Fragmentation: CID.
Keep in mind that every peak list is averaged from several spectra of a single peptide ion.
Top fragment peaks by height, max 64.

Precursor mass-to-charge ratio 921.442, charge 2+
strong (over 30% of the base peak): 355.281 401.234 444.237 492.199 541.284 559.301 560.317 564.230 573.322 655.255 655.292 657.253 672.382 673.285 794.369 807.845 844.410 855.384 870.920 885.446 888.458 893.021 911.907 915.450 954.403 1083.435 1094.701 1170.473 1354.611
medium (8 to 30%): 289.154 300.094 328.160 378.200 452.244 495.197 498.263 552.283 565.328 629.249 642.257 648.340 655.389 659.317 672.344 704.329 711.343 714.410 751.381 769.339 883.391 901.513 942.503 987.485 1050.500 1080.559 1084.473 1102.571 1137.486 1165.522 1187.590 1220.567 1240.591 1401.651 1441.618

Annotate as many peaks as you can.
401.23 -> b4, 492.20 -> y4, 541.28 -> b6-H2O, 559.30 -> b6, 655.26 -> y5, 672.38 -> b7, 888.46 -> b9, 954.40 -> y8, 1083.44 -> y9, 1170.47 -> y10, 1187.59 -> b12, 1354.61 -> y12, 1441.62 -> y13

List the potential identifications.
STLVSALSEADLYSDDR (near certain, 99%)

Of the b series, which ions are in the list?
b4, b6, b7, b9 and b12.

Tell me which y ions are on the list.
y4, y5, y8, y9, y10, y12 and y13.